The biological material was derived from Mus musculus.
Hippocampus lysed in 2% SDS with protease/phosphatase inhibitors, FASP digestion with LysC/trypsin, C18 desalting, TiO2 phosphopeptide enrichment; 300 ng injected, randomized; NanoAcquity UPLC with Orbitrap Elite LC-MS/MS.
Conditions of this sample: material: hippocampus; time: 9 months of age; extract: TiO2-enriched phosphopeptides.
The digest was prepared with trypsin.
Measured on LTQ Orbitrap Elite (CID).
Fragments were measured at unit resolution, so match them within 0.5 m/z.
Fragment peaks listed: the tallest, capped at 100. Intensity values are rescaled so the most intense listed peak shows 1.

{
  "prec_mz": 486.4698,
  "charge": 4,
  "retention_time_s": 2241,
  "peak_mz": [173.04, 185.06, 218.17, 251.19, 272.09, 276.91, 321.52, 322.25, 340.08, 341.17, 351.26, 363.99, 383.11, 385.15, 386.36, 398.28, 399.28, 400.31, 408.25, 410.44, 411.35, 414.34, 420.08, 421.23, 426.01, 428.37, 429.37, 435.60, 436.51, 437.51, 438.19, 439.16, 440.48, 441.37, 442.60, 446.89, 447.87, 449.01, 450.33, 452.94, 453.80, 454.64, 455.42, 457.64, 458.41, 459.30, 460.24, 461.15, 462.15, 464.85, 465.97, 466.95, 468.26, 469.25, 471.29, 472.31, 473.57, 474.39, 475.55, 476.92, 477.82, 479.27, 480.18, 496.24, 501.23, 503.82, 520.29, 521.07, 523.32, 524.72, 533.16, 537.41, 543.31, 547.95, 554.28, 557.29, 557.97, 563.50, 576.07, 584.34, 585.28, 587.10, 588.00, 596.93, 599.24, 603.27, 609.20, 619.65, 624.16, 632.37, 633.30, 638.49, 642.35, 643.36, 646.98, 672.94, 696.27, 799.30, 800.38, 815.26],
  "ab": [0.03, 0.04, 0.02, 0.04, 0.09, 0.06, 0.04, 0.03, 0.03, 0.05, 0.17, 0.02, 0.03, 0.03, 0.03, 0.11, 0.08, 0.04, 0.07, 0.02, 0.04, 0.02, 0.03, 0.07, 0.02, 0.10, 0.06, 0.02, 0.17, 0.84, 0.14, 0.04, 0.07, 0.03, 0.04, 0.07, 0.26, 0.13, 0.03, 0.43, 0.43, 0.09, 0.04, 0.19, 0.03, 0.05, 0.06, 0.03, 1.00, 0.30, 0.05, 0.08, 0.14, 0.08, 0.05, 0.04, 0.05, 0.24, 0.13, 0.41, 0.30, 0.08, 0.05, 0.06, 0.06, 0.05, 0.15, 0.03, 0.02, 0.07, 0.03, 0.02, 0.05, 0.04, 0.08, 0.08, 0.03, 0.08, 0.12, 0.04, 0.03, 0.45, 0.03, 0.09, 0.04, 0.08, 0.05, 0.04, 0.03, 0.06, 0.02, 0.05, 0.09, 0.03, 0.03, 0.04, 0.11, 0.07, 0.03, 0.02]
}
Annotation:
y2 +AK: 218.17
y5 +PGE: 501.23
y11^2: 596.93
y14^3 +AKS[Phospho]: 520.29
y15^3 +E: 563.50
y16^3 +A: 587.10
b2 +SP: 185.06
b4 +AE: 385.15
b6 +AK: 584.34
b16^3: 576.07
b5-H2O: 438.19
b9-H3PO4^2: 411.35
b13-H3PO4^2: 672.94
prec-H3PO4^4: 462.15
b5-H2O+i: 439.16
Proposed peptide: SPAEAKS[Phospho]PAEVKS[Phospho]PGEAK
Estimated confidence: strong
Alternatives: S[Phospho]PAEAKSPAEVKS[Phospho]PGEAK - very weak
The site of the modification is ambiguous.
Modifications: phosphorylation on S7 and phosphorylation on S13; Calculated mass: 1941.8486 Da; Error: +0.8 ppm; Cleavages seen: 7 of 17; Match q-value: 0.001; Protein match: Neurofilament heavy polypeptide (Nefh, P19246); Precursor neutral mass: 1941.850 Da; Residues whose order the peaks leave open: S1-P2, A5-K6, P8-S13, P14-E16, A17-K18